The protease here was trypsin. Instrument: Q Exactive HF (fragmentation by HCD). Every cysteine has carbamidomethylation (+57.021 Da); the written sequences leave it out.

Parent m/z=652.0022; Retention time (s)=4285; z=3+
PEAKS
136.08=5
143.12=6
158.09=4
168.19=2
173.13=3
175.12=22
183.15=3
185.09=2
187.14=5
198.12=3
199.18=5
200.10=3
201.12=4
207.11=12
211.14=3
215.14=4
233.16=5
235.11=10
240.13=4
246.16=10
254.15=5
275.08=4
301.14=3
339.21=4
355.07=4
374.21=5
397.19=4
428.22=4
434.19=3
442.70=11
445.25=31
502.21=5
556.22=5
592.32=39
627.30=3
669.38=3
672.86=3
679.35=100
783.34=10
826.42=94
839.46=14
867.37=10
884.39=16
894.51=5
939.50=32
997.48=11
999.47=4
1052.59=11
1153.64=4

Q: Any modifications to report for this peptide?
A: No reportable modification.

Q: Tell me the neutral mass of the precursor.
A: Applying (m/z − 1.00728) × 3 yields 1952.985 Da.

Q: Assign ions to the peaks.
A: 158.09 (y1-NH3) | 175.12 (y1) | 187.14 (int LT-CO) | 200.10 (int AQ) | 207.11 (int FS-CO) | 215.14 (int LT) | 235.11 (int FS) | 246.16 (y2) | 275.08 (int NC) | 374.21 (y3) | 428.22 (y4-NH3) | 445.25 (y4) | 502.21 (int INCN) | 556.22 (b5-H2O) | 592.32 (y5) | 679.35 (y6) | 783.34 (b7-H2O) | 826.42 (y7) | 884.39 (b8-H2O) | 939.50 (y8) | 997.48 (b9-H2O) | 1052.59 (y9) | 1153.64 (y10)

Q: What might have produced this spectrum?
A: EGINCNLTLLFSFAQAR
How sure: 99%

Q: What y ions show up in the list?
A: y1, y2, y3, y4, y5, y6, y7, y8, y9 and y10.

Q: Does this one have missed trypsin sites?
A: No, none.